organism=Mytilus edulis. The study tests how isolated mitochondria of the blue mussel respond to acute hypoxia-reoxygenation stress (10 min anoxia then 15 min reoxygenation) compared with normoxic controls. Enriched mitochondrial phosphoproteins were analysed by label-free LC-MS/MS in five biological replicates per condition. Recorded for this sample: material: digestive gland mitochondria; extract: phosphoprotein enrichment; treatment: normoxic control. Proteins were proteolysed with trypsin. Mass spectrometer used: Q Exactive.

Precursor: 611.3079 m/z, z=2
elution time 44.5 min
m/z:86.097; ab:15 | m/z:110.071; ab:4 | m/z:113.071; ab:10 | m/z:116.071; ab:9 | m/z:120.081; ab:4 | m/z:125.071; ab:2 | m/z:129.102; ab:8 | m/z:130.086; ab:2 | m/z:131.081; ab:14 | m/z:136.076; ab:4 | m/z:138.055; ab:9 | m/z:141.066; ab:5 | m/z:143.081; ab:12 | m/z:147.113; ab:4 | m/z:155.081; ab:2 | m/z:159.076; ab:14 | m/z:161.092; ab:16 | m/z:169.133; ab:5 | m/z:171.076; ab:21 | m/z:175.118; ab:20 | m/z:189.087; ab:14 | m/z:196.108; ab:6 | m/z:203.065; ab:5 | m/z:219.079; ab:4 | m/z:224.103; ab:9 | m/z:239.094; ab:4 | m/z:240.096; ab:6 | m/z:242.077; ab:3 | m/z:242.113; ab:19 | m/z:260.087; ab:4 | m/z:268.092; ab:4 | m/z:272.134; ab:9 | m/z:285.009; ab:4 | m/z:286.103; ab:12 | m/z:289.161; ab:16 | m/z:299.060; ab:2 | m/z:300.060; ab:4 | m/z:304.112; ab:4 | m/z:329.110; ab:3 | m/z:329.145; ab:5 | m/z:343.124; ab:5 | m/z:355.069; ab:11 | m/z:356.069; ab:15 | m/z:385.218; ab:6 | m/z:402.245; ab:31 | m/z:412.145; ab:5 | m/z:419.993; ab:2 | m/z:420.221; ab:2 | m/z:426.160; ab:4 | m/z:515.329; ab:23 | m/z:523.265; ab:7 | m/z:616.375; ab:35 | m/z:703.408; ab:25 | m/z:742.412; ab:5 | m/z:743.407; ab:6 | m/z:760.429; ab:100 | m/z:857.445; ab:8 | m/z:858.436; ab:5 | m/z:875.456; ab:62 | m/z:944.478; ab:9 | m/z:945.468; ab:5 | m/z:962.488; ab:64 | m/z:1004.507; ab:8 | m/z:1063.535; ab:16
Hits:
1. ASTSDGSTILNR - 0.99
Modifications: none
Elemental formula: C48H84N16O21
Theoretical neutral mass: 1220.5997 Da
Species: Mytilus edulis
Precursor neutral mass: 1220.601 Da
Stretches of unproven order: A1-S2
Peaks accounted for:
- 86.097: L/I immonium
- 131.081: a2
- 141.066: b2-18
- 159.076: b2
- 161.092: internal ST-28
- 171.076: internal ST-18
- 175.118: y1
- 189.087: internal ST
- 203.065: internal SD
- 242.077: internal SDG-18
- 242.113: b3-18
- 260.087: internal SDG
- 272.134: y2-17
- 286.103: internal TSD-18
- 289.161: y2
- 304.112: internal TSD
- 329.145: b4-18
- 385.218: y3-17
- 402.245: y3
- 515.329: y4
- 523.265: y10-18(2+)
- 616.375: y5
- 703.408: y6
- 742.412: y7-18
- 743.407: y7-17
- 760.429: y7
- 857.445: y8-18
- 858.436: y8-17
- 875.456: y8
- 944.478: y9-18
- 945.468: y9-17
- 962.488: y9
- 1063.535: y10